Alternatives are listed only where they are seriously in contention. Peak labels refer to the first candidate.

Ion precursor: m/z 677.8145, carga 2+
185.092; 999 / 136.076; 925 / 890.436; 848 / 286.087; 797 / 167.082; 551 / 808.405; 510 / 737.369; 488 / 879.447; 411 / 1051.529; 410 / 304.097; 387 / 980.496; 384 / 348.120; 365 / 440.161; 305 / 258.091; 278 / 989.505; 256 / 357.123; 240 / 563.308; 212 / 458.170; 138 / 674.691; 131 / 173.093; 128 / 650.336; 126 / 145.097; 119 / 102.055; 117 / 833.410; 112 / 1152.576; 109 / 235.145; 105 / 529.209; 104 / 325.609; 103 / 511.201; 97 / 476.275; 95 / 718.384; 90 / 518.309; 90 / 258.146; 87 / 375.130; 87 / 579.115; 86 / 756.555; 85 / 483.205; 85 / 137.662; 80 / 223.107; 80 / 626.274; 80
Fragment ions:
- 476.275: y4
- 563.308: y5
- 650.336: y6
- 737.369: y7
- 808.405: y8
- 879.447: y9
- 980.496: y10
- 1051.529: y11
- 304.097: b2
- 375.130: b3
- 258.146: y2-18
- 286.087: b2-18
- 357.123: b3-18
- 458.170: b4-18
- 529.209: b5-18
- 145.097: internal AT-28
- 173.093: internal AT
- 102.055: Imm-E
Call: (+43.01)-EMATAASSSSLEK
How sure: confident
PTMs: carbamylation on the N-terminus
Formula: C53H91N15O24S
Monoisotopic mass: 1353.6082 Da
Bonds covered: 8 of 12
Stretches of unproven order: E1-M2, S10-K13

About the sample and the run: Source species: Homo sapiens. Conditions of this sample: clinical group: histologically normal; time: adult; material: heart; extract: SDS-PAGE gel protein fractionation; method: gel fractionation, LTQ Orbitrap Velos; fraction: 11. The peptide ions were fragmented by HCD.